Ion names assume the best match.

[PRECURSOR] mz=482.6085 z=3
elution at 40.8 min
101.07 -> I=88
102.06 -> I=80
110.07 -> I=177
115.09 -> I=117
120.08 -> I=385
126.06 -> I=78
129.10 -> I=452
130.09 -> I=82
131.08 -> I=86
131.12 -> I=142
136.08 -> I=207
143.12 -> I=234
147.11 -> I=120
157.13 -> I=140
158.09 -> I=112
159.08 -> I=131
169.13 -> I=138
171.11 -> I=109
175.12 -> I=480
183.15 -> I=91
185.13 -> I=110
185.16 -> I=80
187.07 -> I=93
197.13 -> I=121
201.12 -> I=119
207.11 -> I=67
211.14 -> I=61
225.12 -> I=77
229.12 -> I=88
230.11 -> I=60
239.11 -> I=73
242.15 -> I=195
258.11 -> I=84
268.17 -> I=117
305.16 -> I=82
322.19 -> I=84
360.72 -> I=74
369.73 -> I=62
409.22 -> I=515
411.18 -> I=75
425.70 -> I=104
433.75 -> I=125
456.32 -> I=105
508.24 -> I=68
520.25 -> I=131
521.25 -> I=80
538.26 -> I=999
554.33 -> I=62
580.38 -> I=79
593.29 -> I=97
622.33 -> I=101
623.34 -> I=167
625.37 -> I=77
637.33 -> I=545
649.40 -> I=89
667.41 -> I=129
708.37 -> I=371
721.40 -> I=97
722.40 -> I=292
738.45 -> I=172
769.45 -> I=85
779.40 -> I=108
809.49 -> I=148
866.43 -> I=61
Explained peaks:
| m/z | ion |
|---|---|
| 175.12 | y1 +R |
| 322.19 | y2 +F |
| 409.22 | y3 +S |
| 538.26 | y4 +E |
| 637.33 | y5 +V |
| 708.37 | y6 +A |
| 779.40 | y7 +A |
| 866.43 | y8 +S |
| 185.13 | b2 +LA |
| 580.38 | b6 |
| 667.41 | b7 +S |
| 738.45 | b8 +A |
| 369.73 | b8++ |
| 809.49 | b9 +A |
| 158.09 | y1-NH3 |
| 305.16 | y2-NH3 |
| 520.25 | y4-H2O |
| 197.13 | b4-NH3++ |
| 649.40 | b7-H2O |
| 360.72 | b8-H2O++ |
| 157.13 | a2 |
| 131.08 | int(AS-CO) |
| 143.12 | int(VA-CO) |
| 159.08 | int(AS) |
| 171.11 | int(VA) |
| 201.12 | int(VE-CO) |
| 229.12 | int(VE) |
| 230.11 | int(ASA) |
| 242.15 | int(AAV) |
| 268.17 | int(PVA) |
| 102.06 | imm E |
| 120.08 | imm F |
Peptide candidates:
1. LAKPVASAAVESFR (prob. 0.99)
Chemical formula: C65H108N18O19; Precursor error: -0.1 ppm; Protein match: Peptidase, M14 family (MXAN_0964, Q1DDP8); Protein's organism: Myxococcus xanthus; Observed mass: 1444.804 Da; Order not shown by the fragments: L1-A2, K3-A6

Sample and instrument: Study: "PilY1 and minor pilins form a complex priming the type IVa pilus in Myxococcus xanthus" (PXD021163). The sample material stems from Myxococcus xanthus DK 1622. Conditions of this sample: strain: DK1622 derivative. Proteins were digested with trypsin. The instrument in this experiment was Q Exactive.